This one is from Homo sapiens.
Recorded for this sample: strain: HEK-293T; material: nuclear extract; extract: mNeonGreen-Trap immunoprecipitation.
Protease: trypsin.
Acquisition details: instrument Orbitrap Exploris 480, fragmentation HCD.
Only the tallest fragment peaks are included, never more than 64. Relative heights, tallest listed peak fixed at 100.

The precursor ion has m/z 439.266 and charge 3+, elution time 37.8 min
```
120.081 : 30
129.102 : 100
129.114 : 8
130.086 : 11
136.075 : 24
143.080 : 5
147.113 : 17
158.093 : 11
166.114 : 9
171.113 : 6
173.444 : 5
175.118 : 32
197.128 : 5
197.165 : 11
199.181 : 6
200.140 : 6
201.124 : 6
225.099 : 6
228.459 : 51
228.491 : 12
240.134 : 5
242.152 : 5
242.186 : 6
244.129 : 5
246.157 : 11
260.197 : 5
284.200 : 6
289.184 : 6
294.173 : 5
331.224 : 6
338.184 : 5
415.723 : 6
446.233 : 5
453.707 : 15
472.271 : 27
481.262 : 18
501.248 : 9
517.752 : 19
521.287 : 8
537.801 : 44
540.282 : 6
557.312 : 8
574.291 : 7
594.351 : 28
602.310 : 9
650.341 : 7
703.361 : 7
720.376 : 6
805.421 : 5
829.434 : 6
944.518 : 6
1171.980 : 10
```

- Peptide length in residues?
  11 amino acid residues.

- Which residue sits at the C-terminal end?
  Arginine, i.e. R.

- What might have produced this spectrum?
  1. KLLGLAYPERR (prob. 0.99)

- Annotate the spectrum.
  y1	175.118
y2	331.224
y2++	166.114
y4	557.312
y5	720.376
y8++	481.262
y9++	537.801
y10++	594.351
b2	242.186
y1-NH3	158.093
y4-NH3	540.282
y5-NH3	703.361
imm R	129.114
imm Y	136.075